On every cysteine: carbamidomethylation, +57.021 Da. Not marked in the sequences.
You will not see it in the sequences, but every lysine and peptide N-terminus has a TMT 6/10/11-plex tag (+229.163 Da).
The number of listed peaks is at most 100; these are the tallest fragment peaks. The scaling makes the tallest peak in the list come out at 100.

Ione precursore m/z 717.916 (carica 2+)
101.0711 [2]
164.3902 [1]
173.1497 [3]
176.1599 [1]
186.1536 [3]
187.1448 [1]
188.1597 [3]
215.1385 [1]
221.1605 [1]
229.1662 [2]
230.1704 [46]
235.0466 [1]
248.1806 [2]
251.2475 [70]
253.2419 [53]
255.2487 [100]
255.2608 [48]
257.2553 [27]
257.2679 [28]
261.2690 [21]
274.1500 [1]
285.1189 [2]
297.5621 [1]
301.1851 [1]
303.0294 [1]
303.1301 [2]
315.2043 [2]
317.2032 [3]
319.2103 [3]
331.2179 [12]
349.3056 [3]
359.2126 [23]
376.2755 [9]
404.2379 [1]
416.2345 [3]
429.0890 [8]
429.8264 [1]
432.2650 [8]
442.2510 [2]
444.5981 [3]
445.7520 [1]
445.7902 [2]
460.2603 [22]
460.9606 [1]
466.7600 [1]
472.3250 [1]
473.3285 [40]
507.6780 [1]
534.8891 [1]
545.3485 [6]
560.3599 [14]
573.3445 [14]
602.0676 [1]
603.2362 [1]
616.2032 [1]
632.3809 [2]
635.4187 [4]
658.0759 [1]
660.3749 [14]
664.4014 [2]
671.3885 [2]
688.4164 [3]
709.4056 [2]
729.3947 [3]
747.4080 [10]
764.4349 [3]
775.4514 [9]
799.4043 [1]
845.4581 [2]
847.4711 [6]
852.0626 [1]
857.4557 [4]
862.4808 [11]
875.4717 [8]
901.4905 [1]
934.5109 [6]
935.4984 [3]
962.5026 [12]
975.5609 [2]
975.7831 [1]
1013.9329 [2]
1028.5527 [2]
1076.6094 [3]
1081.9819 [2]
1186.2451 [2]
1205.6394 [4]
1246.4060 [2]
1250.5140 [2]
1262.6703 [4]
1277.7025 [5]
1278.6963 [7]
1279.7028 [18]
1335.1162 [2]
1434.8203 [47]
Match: ETLSSQSPK, 99%
Matched intensity: 41%; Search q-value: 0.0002; Precursor neutral mass: 1433.817 Da; Order not shown by the fragments: none
Matched peaks:
101.0711  Q immonium
230.1704  whole tag
285.1189  int. SSQ-H2O
303.1301  int. SSQ
331.2179  a1+
359.2126  b1+
376.2755  y1+
432.2650  a2+
442.2510  b2-H2O+
460.2603  b2+
473.3285  y2+
545.3485  a3+
560.3599  y3+
573.3445  b3+
632.3809  a4+
660.3749  b4+
671.3885  y4-NH3+
688.4164  y4+
709.4056  precursor-NH3++
729.3947  b5-H2O+
747.4080  b5+
775.4514  y5+
845.4581  y6-NH3+
847.4711  a6+
857.4557  b6-H2O+
862.4808  y6+
875.4717  b6+
962.5026  b7+
975.5609  y7+
1076.6094  y8+
1434.8203  precursor+

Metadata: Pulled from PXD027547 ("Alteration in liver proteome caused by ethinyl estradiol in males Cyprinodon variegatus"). Sample organism: Cyprinodon variegatus. Cleaved with trypsin. What were the spectra measured on? LTQ Orbitrap Elite.